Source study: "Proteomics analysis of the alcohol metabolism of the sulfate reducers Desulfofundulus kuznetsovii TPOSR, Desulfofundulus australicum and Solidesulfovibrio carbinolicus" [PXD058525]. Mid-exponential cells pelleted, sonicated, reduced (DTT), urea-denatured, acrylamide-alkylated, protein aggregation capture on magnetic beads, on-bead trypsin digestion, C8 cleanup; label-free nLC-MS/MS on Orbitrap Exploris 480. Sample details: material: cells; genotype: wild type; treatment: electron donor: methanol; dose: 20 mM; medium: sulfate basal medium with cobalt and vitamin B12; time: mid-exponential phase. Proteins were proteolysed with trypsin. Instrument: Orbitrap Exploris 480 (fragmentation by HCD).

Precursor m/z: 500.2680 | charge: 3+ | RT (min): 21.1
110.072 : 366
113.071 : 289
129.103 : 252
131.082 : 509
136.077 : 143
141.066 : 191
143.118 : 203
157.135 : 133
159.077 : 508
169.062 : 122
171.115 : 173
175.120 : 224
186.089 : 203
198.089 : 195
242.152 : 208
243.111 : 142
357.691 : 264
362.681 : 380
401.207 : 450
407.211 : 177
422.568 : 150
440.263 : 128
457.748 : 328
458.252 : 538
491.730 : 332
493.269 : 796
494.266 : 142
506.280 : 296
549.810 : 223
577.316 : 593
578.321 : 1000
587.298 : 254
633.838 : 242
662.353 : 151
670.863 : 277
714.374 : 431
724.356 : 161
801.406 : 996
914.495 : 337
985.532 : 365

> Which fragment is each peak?
175.120  y1 +R
407.211  y3 +MT
506.280  y4 +V
577.316  y5 +A
714.374  y6 +H
357.691  y6^2
801.406  y7 +S
401.207  y7^2
914.495  y8 +I
457.748  y8^2
985.532  y9 +A
493.269  y9^2
549.810  y10^2 +L
578.321  y11^2 +G
670.863  y13^2 +GQ
159.077  b2 +GT
633.838  y12-17^2
662.353  y13-17^2
141.066  b2-18
198.089  b3-18
131.082  a2
494.266  prec-18^3
143.118  int(GL-28)
171.115  int(GL)
186.089  int(GQ)
242.152  int(GLA)
243.111  int(GQG)
110.072  immonium H

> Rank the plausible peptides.
GTGQGLAISHAVMTR
How sure: 99%
Also possible: n/a

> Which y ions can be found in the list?
y1, y3, y4, y5, y6, y7, y8, y9, y10, y11 and y13.

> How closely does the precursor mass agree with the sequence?
The expected m/z is 500.2647, making the error +6.6 ppm.